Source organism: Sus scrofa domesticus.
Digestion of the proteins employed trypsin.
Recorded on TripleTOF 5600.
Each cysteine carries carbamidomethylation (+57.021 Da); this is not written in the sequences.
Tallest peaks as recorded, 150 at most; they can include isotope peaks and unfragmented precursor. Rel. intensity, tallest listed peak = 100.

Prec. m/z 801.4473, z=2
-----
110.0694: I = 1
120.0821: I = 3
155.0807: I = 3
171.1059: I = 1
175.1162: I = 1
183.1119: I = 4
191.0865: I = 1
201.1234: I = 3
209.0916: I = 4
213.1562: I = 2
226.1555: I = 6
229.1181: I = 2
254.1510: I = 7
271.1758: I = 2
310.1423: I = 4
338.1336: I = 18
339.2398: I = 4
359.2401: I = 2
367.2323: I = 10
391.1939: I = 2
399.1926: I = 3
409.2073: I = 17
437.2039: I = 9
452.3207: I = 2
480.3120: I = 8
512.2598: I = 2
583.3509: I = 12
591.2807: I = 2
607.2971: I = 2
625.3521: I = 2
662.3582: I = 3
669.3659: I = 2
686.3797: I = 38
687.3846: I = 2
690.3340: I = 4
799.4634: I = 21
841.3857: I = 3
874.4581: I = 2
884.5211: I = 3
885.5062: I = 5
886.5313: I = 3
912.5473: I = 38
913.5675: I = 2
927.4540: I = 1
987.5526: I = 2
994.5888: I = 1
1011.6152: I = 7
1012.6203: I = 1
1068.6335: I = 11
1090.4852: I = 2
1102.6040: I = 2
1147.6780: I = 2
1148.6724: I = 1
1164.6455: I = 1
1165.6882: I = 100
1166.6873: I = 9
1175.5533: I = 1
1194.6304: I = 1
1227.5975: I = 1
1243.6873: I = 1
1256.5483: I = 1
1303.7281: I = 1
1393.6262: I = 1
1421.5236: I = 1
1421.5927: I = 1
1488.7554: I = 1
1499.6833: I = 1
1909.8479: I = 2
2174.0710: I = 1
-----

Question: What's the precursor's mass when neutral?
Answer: The neutral mass is 1600.880 Da, from (m/z − 1.00728) × 2.

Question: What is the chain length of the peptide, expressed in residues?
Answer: It contains 15 residues.

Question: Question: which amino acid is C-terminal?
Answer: That is arginine (R).

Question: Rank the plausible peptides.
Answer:
- [Gln->pyro-Glu]-QPEVPGVILPTEALR (confidence 99%)

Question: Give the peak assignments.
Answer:
y1	175.1162
y3	359.2401
y6	686.3797
y7	799.4634
y8	912.5473
y9	1011.6152
y10	1068.6335
y11	1165.6882
y11++	583.3509
b2	209.0916
b3	338.1336
b4	437.2039
b6	591.2807
b7	690.3340
y2-NH3	271.1758
y9-NH3	994.5888
y11-H2O	1147.6780
a3	310.1423
a4	409.2073
internal-PG	155.0807
internal-EV-CO	201.1234
internal-EV	229.1181
internal-VPG	254.1510
internal-PGVI	367.2323
y6 M+1	687.3846
y9 M+1	1012.6203
y11-H2O M+1	1148.6724
y11 M+1	1166.6873

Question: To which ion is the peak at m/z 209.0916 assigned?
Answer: The signal at m/z 209.0916 is annotated b2: the first 2 residues (QP), charge 1+.

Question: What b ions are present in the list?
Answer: b2, b3, b4, b6 and b7.

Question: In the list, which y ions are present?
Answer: y1, y3, y6, y7, y8, y9, y10 and y11.

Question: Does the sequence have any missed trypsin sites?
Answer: Zero missed sites.